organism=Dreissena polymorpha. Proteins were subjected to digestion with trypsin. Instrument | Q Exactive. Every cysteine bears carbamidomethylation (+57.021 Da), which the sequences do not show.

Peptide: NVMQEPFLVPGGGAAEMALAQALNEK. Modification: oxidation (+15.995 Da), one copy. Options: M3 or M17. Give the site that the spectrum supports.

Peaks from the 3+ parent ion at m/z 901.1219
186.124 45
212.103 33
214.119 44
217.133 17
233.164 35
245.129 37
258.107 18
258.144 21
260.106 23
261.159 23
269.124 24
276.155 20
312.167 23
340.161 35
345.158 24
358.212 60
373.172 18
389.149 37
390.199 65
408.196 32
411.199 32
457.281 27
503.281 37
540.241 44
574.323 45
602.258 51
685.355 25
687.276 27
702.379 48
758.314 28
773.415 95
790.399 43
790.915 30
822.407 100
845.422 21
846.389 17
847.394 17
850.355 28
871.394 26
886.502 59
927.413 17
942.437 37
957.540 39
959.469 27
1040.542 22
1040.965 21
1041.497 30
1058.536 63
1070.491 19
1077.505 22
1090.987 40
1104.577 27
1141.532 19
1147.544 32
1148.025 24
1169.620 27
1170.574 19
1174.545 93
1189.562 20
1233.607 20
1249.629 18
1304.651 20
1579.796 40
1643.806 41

M17 is the modified position, so the peptide reads NVMQEPFLVPGGGAAEM[+15.9949]ALAQALNEK. Evidence: b5+ at 602.258, y17++ at 822.407 and b9+ at 1058.536. Fits M17. Does not fit M3.

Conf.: probable
Peak assignments: 822.407 (y17++), 773.415 (y7+), 390.199 (y3+), 1058.536 (b9+), 358.212 (int(PFL)), 886.502 (y8+), 602.258 (b5+), 702.379 (y6+), 574.323 (y5+), 186.124 (a2+), 214.119 (b2+), 1643.806 (y17+), 957.540 (y9+), 503.281 (y4+), 245.129 (int(PF)), 389.149 (int(MQE)), 942.437 (b8-NH3+), 340.161 (int(PGGGA)), 233.164 (int(FL-CO)), 212.103 (int(PGG)), 411.199 (int(PGGGAA)), 1041.497 (b9-NH3+), 1169.620 (y11-CH4SO+), 457.281 (int(PFLV)), 959.469 (b8+), 1104.577 (y10+), 685.355 (y6-NH3+), 269.124 (int(PGGG)), 345.158 (b3+), 260.106 (int(MQ)), 261.159 (int(FL)), 258.144 (y2-H2O+), 1233.607 (y11+), 1304.651 (y12+), 276.155 (y2+), 1170.574 (y23-NH3++), 373.172 (y3-NH3+), 258.107 (int(QE)), 847.394 (b7+ 13C), 217.133 (int(PF-CO)), 846.389 (b7+)